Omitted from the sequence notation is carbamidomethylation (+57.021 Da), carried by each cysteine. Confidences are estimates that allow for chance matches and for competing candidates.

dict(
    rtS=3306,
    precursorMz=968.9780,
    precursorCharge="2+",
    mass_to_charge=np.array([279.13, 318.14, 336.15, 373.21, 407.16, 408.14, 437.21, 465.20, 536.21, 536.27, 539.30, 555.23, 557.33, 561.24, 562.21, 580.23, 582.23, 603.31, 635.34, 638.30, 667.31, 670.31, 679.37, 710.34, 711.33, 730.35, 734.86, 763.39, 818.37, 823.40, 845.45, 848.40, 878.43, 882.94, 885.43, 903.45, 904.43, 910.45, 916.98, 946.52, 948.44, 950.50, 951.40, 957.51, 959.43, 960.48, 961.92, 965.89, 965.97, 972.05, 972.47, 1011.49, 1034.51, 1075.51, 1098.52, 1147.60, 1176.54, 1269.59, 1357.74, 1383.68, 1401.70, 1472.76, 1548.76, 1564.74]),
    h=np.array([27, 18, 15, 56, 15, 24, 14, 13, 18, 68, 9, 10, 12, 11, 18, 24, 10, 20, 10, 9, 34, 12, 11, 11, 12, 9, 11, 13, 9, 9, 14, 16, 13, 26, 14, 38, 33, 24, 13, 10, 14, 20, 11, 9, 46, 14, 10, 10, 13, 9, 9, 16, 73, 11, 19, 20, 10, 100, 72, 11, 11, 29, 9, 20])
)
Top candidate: ATYEDPLLGDVQVYPEK
Assignment confidence: 0.99
Other possibilities: none
Theoretical neutral mass: 1935.9466 Da
Precursor mass error: -2.6 ppm
Explained intensity: 49%
Backbone bonds with an ion: 12 of 16
Protein: Elongation factor 2 (LOS1, Q9ASR1)
Precursor neutral mass: 1935.941 Da
Residues whose order the peaks leave open: A1-T2, P6-L7, P15-K17
Peaks accounted for:
  318.14 b3-H2O
  336.15 b3
  373.21 y3
  408.14 int. YED
  437.21 a4
  465.20 b4
  536.27 y4
  562.21 b5-H2O
  580.23 b5
  635.34 y5
  679.37 y12^2+
  763.39 y6
  845.45 y7-NH3
  882.94 y15^2+
  885.43 b8-H2O
  903.45 b8
  960.48 b9
  1034.51 y9
  1075.51 b10
  1147.60 y10
  1357.74 y12
  1383.68 b13-H2O
  1401.70 b13
  1472.76 y13
  1564.74 b14

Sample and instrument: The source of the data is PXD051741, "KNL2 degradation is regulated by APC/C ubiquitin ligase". Origin (species): Arabidopsis thaliana. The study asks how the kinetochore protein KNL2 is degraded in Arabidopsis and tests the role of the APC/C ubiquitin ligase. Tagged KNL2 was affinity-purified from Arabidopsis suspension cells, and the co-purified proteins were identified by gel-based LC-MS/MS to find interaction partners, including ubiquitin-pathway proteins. Recorded for this sample: extract: IgG bead affinity purification, in-gel tryptic digest. Digestion: trypsin. The instrument in this experiment was maXis.